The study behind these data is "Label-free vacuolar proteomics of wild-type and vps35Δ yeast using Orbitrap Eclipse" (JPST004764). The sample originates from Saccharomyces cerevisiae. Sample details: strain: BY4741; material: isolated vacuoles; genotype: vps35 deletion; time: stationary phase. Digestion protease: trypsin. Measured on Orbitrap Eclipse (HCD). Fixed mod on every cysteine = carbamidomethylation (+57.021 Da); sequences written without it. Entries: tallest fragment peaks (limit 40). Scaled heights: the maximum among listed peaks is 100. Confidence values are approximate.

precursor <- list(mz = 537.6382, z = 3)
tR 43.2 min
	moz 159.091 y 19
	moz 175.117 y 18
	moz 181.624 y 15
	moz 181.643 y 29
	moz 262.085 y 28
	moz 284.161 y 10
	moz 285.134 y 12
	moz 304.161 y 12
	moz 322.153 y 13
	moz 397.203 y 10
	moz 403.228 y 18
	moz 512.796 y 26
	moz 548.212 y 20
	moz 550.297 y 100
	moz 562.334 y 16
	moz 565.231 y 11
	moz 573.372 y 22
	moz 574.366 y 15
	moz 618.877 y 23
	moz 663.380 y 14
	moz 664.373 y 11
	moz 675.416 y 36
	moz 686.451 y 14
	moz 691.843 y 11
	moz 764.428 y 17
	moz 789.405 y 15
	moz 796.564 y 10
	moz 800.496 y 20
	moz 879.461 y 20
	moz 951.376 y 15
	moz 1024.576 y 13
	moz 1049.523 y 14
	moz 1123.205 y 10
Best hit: TCILVSHNIALTLR
Estimated confidence: secure, 99%
Modifications: only the fixed ones; Chemical formula: C70H123N21O20S; Monoisotopic mass: 1609.8974 Da; Organism: Saccharomyces cerevisiae; Measured neutral mass: 1609.893 Da; Residues whose order the peaks leave open: T1-C2, S6-H7, A10-L13
What each peak is:
	moz 159.091 y 19 label unknown
	moz 175.117 y 18 label y1
	moz 181.624 y 15 label unknown
	moz 181.643 y 29 label unknown
	moz 262.085 y 28 label b2
	moz 284.161 y 10 label unknown
	moz 285.134 y 12 label unknown
	moz 304.161 y 12 label unknown
	moz 322.153 y 13 label unknown
	moz 397.203 y 10 label b7-H2O 2+
	moz 403.228 y 18 label unknown
	moz 512.796 y 26 label y9 2+
	moz 548.212 y 20 label unknown
	moz 550.297 y 100 label unknown
	moz 562.334 y 16 label y10 2+
	moz 565.231 y 11 label unknown
	moz 573.372 y 22 label y5
	moz 574.366 y 15 label unknown
	moz 618.877 y 23 label y11 2+
	moz 663.380 y 14 label unknown
	moz 664.373 y 11 label unknown
	moz 675.416 y 36 label y12 2+
	moz 686.451 y 14 label y6
	moz 691.843 y 11 label unknown
	moz 764.428 y 17 label unknown
	moz 789.405 y 15 label unknown
	moz 796.564 y 10 label unknown
	moz 800.496 y 20 label y7
	moz 879.461 y 20 label unknown
	moz 951.376 y 15 label unknown
	moz 1024.576 y 13 label y9
	moz 1049.523 y 14 label unknown
	moz 1123.205 y 10 label unknown